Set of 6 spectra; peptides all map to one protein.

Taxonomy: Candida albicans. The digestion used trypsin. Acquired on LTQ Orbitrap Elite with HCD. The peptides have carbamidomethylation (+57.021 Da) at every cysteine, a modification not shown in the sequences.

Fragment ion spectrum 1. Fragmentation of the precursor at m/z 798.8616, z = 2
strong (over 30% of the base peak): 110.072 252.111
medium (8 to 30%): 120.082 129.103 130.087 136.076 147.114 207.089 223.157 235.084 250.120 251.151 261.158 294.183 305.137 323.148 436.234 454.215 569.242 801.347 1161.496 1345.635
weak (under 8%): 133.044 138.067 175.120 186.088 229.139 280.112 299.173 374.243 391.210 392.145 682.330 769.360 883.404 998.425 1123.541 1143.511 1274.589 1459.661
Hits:
  HNALYDNSLDCFK (0.99)
Peak annotations:
| m/z | ion |
|---|---|
| 147.11 | y(1) |
| 294.18 | y(2) |
| 454.22 | y(3) |
| 569.24 | y(4) |
| 682.33 | y(5) |
| 769.36 | y(6) |
| 883.40 | y(7) |
| 998.43 | y(8) |
| 1161.50 | y(9) |
| 1274.59 | y(10) |
| 1459.66 | y(12) |
| 252.11 | b(2) |
| 323.15 | b(3) |
| 436.23 | b(4) |
| 1143.51 | b(10) |
| 129.10 | y(1)-18 |
| 130.09 | y(1)-17 |
| 235.08 | b(2)-17 |
| 305.14 | b(3)-18 |
| 186.09 | internal NA |
| 299.17 | internal NAL |
| 110.07 | imm(H) |
| 120.08 | imm(F) |
| 133.04 | imm(C(cam)) |
| 136.08 | imm(Y) |

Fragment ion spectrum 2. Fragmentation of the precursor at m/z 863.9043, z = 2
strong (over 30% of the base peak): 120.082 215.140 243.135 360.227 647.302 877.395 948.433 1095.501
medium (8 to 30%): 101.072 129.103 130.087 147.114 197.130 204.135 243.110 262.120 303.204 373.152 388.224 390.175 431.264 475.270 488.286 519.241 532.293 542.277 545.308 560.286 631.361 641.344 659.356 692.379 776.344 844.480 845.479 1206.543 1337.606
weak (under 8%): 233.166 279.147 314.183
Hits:
  EIFNQFATEGANEEK (0.99)
Peak annotations:
| m/z | ion |
|---|---|
| 147.11 | y(1) |
| 519.24 | y(4) |
| 647.30 | y(6) |
| 776.34 | y(7) |
| 877.40 | y(8) |
| 948.43 | y(9) |
| 1095.50 | y(10) |
| 1337.61 | y(12) |
| 243.14 | b(2) |
| 129.10 | y(1)-18 |
| 130.09 | y(1)-17 |
| 1206.54 | y(11)-17 |
| 215.14 | a(2) |
| 243.11 | internal NQ |
| 262.12 | internal FN |
| 101.07 | imm(Q) |
| 120.08 | imm(F) |

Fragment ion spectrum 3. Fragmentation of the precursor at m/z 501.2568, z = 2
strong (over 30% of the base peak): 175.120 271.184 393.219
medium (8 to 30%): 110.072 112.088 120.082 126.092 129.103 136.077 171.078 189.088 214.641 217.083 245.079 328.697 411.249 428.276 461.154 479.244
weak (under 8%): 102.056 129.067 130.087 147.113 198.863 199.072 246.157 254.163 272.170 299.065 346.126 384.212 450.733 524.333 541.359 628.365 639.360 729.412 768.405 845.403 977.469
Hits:
  TDEDIPRR (0.99)
Peak annotations:
| m/z | ion |
|---|---|
| 175.12 | y(1) |
| 428.28 | y(3) |
| 541.36 | y(4) |
| 271.18 | y(4)(2+) |
| 328.70 | y(5)(2+) |
| 393.22 | y(6)(2+) |
| 450.73 | y(7)(2+) |
| 217.08 | b(2) |
| 346.13 | b(3) |
| 461.15 | b(4) |
| 411.25 | y(3)-17 |
| 524.33 | y(4)-17 |
| 639.36 | y(5)-17 |
| 768.41 | y(6)-17 |
| 384.21 | y(6)-18(2+) |
| 199.07 | b(2)-18 |
| 189.09 | a(2) |
| 245.08 | internal DE |
| 254.16 | internal PR |
| 102.06 | imm(E) |
| 112.09 | imm(R-17) |

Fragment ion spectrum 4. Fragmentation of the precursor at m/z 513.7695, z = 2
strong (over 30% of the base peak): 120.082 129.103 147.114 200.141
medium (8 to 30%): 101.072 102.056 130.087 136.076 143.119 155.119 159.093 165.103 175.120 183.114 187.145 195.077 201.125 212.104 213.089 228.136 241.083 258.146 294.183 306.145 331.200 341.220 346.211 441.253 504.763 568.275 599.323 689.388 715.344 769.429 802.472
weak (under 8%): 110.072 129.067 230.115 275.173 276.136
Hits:
  QEGLSAFFK (0.99)
Peak annotations:
| m/z | ion |
|---|---|
| 147.11 | y(1) |
| 294.18 | y(2) |
| 441.25 | y(3) |
| 599.32 | y(5) |
| 769.43 | y(7) |
| 129.10 | y(1)-18 |
| 130.09 | y(1)-17 |
| 241.08 | b(2)-17 |
| 568.28 | b(6)-18 |
| 715.34 | b(7)-18 |
| 101.07 | a(1) |
| 230.12 | a(2) |
| 504.76 | p-18(2+) |
| 183.11 | internal LS-18 |
| 201.13 | internal LS |
| 258.15 | internal GLS |
| 306.15 | internal SAF |
| 102.06 | imm(E) |
| 120.08 | imm(F) |

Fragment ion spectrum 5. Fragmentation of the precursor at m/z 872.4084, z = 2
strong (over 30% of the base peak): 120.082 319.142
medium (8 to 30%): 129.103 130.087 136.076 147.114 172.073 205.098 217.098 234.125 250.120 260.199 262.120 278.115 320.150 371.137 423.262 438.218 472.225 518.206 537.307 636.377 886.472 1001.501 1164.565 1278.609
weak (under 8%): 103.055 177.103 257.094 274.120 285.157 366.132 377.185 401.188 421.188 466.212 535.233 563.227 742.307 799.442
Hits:
  FGNFNYDSYVNYIK (0.99)
Peak annotations:
| m/z | ion |
|---|---|
| 147.11 | y(1) |
| 260.20 | y(2) |
| 423.26 | y(3) |
| 537.31 | y(4) |
| 636.38 | y(5) |
| 799.44 | y(6) |
| 886.47 | y(7) |
| 1001.50 | y(8) |
| 1164.57 | y(9) |
| 1278.61 | y(10) |
| 205.10 | b(2) |
| 319.14 | b(3) |
| 466.21 | b(4) |
| 129.10 | y(1)-18 |
| 130.09 | y(1)-17 |
| 563.23 | b(5)-17 |
| 177.10 | a(2) |
| 438.22 | a(4) |
| 172.07 | internal GN |
| 234.13 | internal NF-28 |
| 250.12 | internal NY-28 |
| 262.12 | internal NF |
| 278.12 | internal NY |
| 366.13 | internal YDS |
| 377.19 | internal YVN |
| 120.08 | imm(F) |
| 136.08 | imm(Y) |

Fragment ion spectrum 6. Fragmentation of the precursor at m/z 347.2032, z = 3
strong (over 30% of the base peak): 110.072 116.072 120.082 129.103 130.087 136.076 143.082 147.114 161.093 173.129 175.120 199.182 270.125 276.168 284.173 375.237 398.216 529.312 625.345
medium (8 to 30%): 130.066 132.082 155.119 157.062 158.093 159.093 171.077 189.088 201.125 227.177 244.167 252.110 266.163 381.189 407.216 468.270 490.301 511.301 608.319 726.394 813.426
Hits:
  LLSTNLNHK (0.99)
Peak annotations:
| m/z | ion |
|---|---|
| 147.11 | y(1) |
| 284.17 | y(2) |
| 398.22 | y(3) |
| 511.30 | y(4) |
| 625.35 | y(5) |
| 726.39 | y(6) |
| 813.43 | y(7) |
| 407.22 | y(7)(2+) |
| 227.18 | b(2) |
| 129.10 | y(1)-18 |
| 130.09 | y(1)-17 |
| 266.16 | y(2)-18 |
| 381.19 | y(3)-17 |
| 608.32 | y(5)-17 |
| 199.18 | a(2) |
| 110.07 | imm(H) |

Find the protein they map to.
Mitochondrial aspartate-glutamate transporter AGC1 (AGC1, Q5AL11).

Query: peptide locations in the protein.
EIFNQFATEGANEEK (12-26), LLSTNLNHK (181-189), TDEDIPRR (286-293), HNALYDNSLDCFK (371-383), QEGLSAFFK (591-599), FGNFNYDSYVNYIK (716-729).

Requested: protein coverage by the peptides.
Coverage by residue: 68 of 731 (9%).